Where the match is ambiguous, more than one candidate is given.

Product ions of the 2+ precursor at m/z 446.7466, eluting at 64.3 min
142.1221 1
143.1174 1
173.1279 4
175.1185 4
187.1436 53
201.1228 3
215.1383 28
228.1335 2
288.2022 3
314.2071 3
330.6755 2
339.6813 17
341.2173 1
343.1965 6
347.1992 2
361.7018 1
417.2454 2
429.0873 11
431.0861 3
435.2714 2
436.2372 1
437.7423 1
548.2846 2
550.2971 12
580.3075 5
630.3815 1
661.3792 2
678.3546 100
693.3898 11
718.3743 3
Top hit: TIQDFLR, 98%
Elemental formula: C40H65N11O12
Calculated mass: 891.4814 Da
Mass error: -3.1 ppm
Intensity explained: 80%
Backbone bonds with an ion: 5 of 6
Observed mass: 891.479 Da
Peak identities: y5 (678.3546), a2 (187.1436), b2 (215.1383), y5++ (339.6813), y4 (550.2971), b3 (343.1965), y1 (175.1185), b6 (718.3743), y2 (288.2022), y3 (435.2714), y5-H2O++ (330.6755), prec-H2O++ (437.7423)

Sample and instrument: Proteolysis was carried out with trypsin. Spectra from LTQ Orbitrap Velos, fragmentation method CID.